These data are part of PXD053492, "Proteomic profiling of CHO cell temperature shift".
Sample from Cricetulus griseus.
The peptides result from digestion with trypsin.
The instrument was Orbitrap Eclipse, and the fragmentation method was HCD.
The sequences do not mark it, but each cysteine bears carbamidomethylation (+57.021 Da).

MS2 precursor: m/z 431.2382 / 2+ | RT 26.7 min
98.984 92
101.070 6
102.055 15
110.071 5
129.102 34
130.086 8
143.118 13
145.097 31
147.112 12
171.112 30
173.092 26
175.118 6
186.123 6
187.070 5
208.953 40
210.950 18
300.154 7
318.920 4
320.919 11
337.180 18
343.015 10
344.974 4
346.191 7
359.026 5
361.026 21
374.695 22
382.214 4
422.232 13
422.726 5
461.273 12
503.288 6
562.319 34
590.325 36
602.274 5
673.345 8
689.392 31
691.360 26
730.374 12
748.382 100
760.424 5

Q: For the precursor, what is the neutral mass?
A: It comes to 860.462 Da, via (m/z − 1.00728) × 2.

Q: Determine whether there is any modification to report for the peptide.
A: No, there is none to report.

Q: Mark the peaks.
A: 175.118 -> y1+; 503.288 -> y4+; 590.325 -> y5+; 689.392 -> y6+; 760.424 -> y7+; 173.092 -> b2+; 145.097 -> a2+; 422.232 -> prec-H2O++; 422.726 -> prec-NH3++; 101.070 -> imm. Q

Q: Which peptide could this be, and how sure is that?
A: TAVSSQLR (strong); or IGSTENIK (very weak)
The evidence is split between these peptides.

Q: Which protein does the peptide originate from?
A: UDP-glucose:glycoprotein glucosyltransferase 1 (Uggt1, A0A9J7EYJ7), residues 373 to 380 (not unique: other genes encoding it, 1).

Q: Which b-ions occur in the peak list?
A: b2.

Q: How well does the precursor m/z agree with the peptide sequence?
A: The error is -11.3 ppm relative to the theoretical m/z of 431.2431.